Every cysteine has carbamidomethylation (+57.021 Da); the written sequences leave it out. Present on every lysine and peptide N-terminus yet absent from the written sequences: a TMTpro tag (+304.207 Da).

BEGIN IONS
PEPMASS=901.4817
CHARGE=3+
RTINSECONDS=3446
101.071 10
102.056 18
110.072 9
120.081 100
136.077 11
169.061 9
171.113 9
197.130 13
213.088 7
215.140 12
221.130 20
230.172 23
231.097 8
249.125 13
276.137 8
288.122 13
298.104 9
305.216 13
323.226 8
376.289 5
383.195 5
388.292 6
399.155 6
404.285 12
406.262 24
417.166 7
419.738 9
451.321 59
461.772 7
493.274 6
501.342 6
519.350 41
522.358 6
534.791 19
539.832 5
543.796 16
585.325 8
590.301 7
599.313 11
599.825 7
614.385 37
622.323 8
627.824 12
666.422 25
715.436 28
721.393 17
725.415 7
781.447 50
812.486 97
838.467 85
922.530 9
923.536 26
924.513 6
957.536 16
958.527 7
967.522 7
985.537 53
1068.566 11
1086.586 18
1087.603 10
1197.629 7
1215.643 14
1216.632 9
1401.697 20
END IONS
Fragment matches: 451.321 = y1 +K, 614.385 = y2 +Y, 715.436 = y3 +T, 812.486 = y4 +P, 1087.603 = y6 +FQ, 406.262 = b1 +T, 519.350 = b2 +I, 666.422 = b3 +F, 781.447 = b4 +D, 838.467 = b5 +G, 985.537 = b6 +F, 1086.586 = b7 +T, 1215.643 = b8 +E, 1401.697 = b10 +GE, 922.530 = y5-H2O, 923.536 = y5-NH3, 461.772 = y5-H2O^2, 501.342 = b2-H2O, 967.522 = b6-H2O, 1068.566 = b7-H2O, 1197.629 = b8-H2O, 957.536 = a6, 197.130 = internal IT-H2O, 213.088 = internal TE-H2O, 215.140 = internal IT, 221.130 = internal FT-CO, 231.097 = internal TE, 249.125 = internal FT, 276.137 = internal FQ, 288.122 = internal TEG, 417.166 = internal TEGE, 101.071 = immonium Q, 102.056 = immonium E, 120.081 = immonium F, 136.077 = immonium Y, 305.216 = cleaved tag
Shortlist:
#1 TIFDGFTEGEITFQPTYK (0.99)
Chemical formula: C114[13C]14H190N22[15N]4O37
Mass error: +3.6 ppm
Matched intensity: 78%
Protein: Type II inositol 1,4,5-trisphosphate 5-phosphatase (Inpp5b, Q8K337)
Location: 566-583
Species: Mus musculus
Observed mass: 2701.423 Da

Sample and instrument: Sample species: Mus musculus. The sample: material: medial prefrontal cortex. The proteins underwent trypsin digestion. The measurements were made on Orbitrap Fusion Lumos.